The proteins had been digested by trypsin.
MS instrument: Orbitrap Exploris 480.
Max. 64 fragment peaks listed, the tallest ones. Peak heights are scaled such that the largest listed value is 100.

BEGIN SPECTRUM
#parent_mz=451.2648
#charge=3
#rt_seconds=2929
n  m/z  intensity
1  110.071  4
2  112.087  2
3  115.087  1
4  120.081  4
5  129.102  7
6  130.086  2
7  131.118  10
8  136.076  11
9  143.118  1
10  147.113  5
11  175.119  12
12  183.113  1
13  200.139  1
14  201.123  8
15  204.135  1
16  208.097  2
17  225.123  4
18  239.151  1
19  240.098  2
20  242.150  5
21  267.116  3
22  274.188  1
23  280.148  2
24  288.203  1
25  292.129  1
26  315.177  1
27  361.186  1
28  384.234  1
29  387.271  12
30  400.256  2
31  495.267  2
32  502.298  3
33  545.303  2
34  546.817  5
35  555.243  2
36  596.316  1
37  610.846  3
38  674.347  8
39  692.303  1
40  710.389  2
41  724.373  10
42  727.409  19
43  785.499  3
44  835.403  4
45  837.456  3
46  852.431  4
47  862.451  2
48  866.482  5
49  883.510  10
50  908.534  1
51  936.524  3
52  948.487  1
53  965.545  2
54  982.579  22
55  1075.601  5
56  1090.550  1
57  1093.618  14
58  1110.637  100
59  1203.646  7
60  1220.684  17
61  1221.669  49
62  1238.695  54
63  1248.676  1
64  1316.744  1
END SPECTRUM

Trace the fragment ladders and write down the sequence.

The precursor is at m/z 451.2648, its charge is 3+, and its neutral mass is 1350.773 Da.

Reading the y ions from the C-terminus, with water plus a proton (19.018) as the start:
y1 175.119: +156.101 = R
y2 274.188: +99.069 = V
y3 387.271: +113.083 = L/I
y4 502.298: +115.027 = D
y6 727.409: +225.111 = a gap that fits P + Q (order open)
y7 883.510: +156.101 = R
y8 982.579: +99.069 = V
y9 1110.637: +128.058 = Q
y10 1238.695: +128.058 = Q
MH+ exceeds the last y ion by 113.08, corresponding to L/I

Result: LQQVR<225.111>DLVR, incomplete where a mass is shown. Read L as L or I.

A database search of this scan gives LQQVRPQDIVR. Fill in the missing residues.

The gap of 225.111 is PQ, calculated 225.111.
The whole peptide comes to 1350.773 Da, against 1350.773 measured.

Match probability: 99%
What each peak is: imm. R-17 112.087, y1 175.119, b2-17 225.123, b2 242.150, y2 274.188, int QVR 384.234, y3 387.271, y4 502.298, y9-18^2+ 546.817, y10-18^2+ 610.846, y6-17 710.389, y6 727.409, y7-17 866.482, y7 883.510, b8-17 948.487, y8-17 965.545, y8 982.579, y9-17 1093.618, y9 1110.637, y10-18 1220.684, y10-17 1221.669, y10 1238.695